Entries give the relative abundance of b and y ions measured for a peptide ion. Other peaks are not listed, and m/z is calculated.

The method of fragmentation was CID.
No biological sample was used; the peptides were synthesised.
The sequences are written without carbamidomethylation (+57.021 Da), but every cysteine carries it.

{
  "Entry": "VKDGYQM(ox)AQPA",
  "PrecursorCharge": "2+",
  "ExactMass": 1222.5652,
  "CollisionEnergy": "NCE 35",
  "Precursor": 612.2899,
  "data": [[187.1077, 18, "y2"], [228.1707, 1, "b2"], [519.2397, 6, "b9++"], [533.2388, 2, "y5"], [562.7557, 1, "y10++"], [563.2824, 4, "b5"], [567.7661, 5, "b10++"], [661.2974, 3, "y6"], [691.3409, 4, "b6"], [838.3763, 3, "b7"], [909.4135, 8, "b8"], [996.4091, 4, "y9"], [1037.4720, 100, "b9"]]
}

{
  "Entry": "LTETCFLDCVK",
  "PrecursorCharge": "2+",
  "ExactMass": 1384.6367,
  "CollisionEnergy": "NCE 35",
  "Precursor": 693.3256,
  "data": [[215.1390, 8, "b2"], [246.1812, 4, "y2"], [344.1816, 4, "b3"], [391.1993, 1, "y6++"], [406.2119, 31, "y3"], [445.2293, 11, "b4"], [471.2146, 6, "y7++"], [521.2388, 100, "y4"], [586.2598, 24, "y9++"], [605.2599, 12, "b5"], [634.3229, 47, "y5"], [636.7836, 28, "y10++"], [752.3284, 9, "b6"], [781.3913, 61, "y6"], [865.4124, 20, "b7"], [941.4219, 60, "y7"], [980.4393, 18, "b8"], [1042.4696, 71, "y8"], [1140.4700, 4, "b9"], [1171.5122, 59, "y9"], [1239.5385, 21, "b10"], [1272.5599, 6, "y10"]]
}

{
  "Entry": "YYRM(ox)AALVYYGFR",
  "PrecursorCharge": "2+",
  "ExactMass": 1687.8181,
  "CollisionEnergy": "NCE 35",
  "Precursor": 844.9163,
  "data": [[327.1339, 6, "b2"], [379.2088, 6, "y3"], [386.6760, 10, "b6++"], [402.7056, 4, "y6++"], [443.2180, 4, "b7++"], [459.2476, 4, "y7++"], [483.2350, 43, "b3"], [492.7522, 8, "b8++"], [530.2847, 10, "y9++"], [542.2722, 20, "y4"], [574.2839, 2, "b9++"], [603.8024, 8, "y10++"], [630.2704, 6, "b4"], [655.8156, 14, "b10++"], [681.8530, 4, "y11++"], [684.3263, 12, "b11++"], [701.3076, 18, "b5"], [705.3355, 33, "y5"], [757.8605, 16, "b12++"], [763.3846, 14, "y12++"], [772.3447, 14, "b6"], [804.4039, 100, "y6"], [885.4287, 10, "b7"], [917.4880, 27, "y7"], [984.4971, 16, "b8"], [988.5251, 22, "y8"], [1059.5621, 24, "y9"], [1147.5604, 14, "b9"], [1206.5975, 22, "y10"], [1310.6238, 14, "b10"], [1367.6453, 4, "b11"], [1514.7137, 14, "b12"], [1525.7621, 4, "y12"]]
}

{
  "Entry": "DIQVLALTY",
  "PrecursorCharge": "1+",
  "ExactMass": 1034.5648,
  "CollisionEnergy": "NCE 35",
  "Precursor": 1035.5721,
  "data": [[456.2453, 2, "b4"], [569.3293, 5, "b5"], [640.3665, 20, "b6"], [753.4505, 48, "b7"], [854.4982, 100, "b8"]]
}